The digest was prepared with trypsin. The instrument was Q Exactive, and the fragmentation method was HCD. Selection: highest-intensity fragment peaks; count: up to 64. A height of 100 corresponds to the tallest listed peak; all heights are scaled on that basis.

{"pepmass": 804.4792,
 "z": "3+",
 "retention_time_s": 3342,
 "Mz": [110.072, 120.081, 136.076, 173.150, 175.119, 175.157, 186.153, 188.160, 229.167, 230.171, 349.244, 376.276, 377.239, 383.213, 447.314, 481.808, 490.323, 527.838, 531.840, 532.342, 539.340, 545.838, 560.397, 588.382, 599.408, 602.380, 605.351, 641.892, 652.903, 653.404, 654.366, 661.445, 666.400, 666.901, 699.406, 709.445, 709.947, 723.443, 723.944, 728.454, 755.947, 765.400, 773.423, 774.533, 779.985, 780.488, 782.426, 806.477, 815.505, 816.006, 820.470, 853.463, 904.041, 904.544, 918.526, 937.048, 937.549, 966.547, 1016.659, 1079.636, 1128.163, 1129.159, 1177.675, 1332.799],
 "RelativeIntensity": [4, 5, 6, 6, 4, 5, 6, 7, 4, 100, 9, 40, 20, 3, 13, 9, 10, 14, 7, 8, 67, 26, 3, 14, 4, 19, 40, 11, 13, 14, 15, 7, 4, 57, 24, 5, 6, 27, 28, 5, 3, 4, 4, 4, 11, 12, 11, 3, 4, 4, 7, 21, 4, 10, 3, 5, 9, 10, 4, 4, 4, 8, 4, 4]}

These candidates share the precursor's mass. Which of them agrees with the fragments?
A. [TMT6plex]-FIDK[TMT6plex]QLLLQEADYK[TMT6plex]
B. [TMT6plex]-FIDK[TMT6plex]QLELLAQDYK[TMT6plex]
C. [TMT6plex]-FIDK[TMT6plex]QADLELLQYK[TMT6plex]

B, i.e. [TMT6plex]-FIDK[TMT6plex]QLELLAQDYK[TMT6plex]. For the b and y ions, the match counts are 11 for A, 20 for B and 10 for C.

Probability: 99%
Ions assigned: 230.171 whole tag | 539.340 y2 | 666.901 b7²⁺ | 605.351 b3 | 376.276 y1 | 723.944 b8²⁺ isotope | 723.443 b8²⁺ | 545.838 b5²⁺ | 853.463 y5 | 377.239 b1 | 602.380 b6²⁺ | 654.366 y3 | 780.488 b9²⁺ isotope | 782.426 y4 | 779.985 b9²⁺ | 966.547 y6 | 490.323 b2 | 481.808 b4²⁺ | 349.244 a1 | 937.549 b12²⁺ isotope | 136.076 immonium Y | 937.048 b12²⁺ | 728.454 internal K[TMT6plex]QLE | 120.081 immonium F | 816.006 b10²⁺ isotope | 1079.636 y7 | 765.400 y4-NH3 | 815.505 b10²⁺ | 1332.799 b7 | 599.408 internal K[TMT6plex]QL | 904.041 y11²⁺